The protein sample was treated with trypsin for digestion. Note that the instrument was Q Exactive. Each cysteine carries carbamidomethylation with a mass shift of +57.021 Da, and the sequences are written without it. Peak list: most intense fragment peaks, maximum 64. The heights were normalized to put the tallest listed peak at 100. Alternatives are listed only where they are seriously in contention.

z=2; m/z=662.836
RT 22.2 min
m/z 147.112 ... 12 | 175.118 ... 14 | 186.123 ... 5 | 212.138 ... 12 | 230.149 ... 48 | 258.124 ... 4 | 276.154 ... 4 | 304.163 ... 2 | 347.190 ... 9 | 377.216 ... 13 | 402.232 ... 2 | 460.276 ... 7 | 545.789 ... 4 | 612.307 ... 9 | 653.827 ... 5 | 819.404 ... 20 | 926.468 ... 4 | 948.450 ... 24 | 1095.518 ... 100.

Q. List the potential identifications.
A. TKFETEELAEK, 99%

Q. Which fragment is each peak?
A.
- 147.112: y1
- 212.138: b2-H2O
- 230.149: b2
- 276.154: y2
- 347.190: y3
- 377.216: b3
- 460.276: y4
- 612.307: y10++
- 653.827: prec-H2O++
- 819.404: y7
- 948.450: y8
- 1095.518: y9

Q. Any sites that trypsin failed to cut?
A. 1 left uncut: after K2.

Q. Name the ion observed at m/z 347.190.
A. Identity of m/z 347.190: y3 - the last 3 residues (AEK), charge 1+.

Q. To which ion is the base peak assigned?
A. m/z 1095.518 = y9; the last 9 residues (FETEELAEK), charge 1+.

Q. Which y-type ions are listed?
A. y1, y2, y3, y4, y7, y8, y9 and y10.